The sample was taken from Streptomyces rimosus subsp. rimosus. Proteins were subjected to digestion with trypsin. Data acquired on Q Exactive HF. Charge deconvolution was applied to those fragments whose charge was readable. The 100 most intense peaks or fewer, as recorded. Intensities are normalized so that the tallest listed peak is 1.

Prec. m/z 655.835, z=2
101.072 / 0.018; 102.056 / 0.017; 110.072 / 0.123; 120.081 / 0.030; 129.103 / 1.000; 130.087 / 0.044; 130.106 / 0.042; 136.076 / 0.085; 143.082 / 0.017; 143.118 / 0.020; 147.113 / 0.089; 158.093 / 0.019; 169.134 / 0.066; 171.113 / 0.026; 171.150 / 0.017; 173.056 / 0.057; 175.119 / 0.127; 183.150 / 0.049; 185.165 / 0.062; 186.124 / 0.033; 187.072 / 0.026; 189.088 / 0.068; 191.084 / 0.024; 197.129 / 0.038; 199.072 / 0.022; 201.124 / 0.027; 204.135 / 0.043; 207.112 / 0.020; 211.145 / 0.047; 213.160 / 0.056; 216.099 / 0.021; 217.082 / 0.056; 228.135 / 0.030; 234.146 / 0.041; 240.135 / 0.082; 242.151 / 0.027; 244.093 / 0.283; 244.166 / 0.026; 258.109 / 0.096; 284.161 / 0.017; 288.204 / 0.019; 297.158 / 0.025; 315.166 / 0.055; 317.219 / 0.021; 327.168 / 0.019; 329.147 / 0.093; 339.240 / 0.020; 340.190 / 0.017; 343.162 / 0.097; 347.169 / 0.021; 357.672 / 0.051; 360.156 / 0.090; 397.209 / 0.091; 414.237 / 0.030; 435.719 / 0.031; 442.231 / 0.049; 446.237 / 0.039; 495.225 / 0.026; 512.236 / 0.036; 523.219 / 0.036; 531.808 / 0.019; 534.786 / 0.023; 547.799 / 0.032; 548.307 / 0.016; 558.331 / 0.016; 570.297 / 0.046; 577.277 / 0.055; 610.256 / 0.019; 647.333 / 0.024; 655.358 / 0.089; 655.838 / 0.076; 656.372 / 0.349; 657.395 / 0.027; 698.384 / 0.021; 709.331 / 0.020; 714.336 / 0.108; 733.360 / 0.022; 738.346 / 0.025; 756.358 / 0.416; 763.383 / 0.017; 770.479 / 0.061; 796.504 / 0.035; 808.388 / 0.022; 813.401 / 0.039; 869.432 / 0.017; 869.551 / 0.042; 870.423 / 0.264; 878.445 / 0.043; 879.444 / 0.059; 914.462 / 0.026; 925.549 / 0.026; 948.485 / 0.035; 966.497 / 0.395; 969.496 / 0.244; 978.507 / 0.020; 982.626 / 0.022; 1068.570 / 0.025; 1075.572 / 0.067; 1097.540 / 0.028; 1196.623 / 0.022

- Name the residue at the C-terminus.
  Lysine, written K.

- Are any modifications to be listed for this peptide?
  No modification to report.

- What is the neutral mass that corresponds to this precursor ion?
  The value is 1309.655 Da, the product of (m/z − 1.00728) and 2.

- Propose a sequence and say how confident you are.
  SEKPLPFDYSK - 99%

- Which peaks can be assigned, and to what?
  y1-H2O (129.103), y6 (756.358), y8 (966.497), y3 (397.209), int(PFD) (360.156), y1 (147.113), imm. Y (136.076), p^2 (655.838), a2 (189.088), b2 (217.082), b4 (442.231), int(PLPFD) (570.297), y1-NH3 (130.087), y1-H2O M+1 (130.106), y2 (234.146), int(PFDY) (523.219), y4 (512.236), y8-H2O (948.485), y9^2 (547.799), a4 (414.237), imm. F (120.081), b8 (914.462), y6-H2O (738.346), b2-H2O (199.072), int(PLPFDY) (733.360), int(KPL) (339.240), b3-H2O (327.168), int(PFDYS) (610.256), imm. E (102.056)

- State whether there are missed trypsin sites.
  No, none.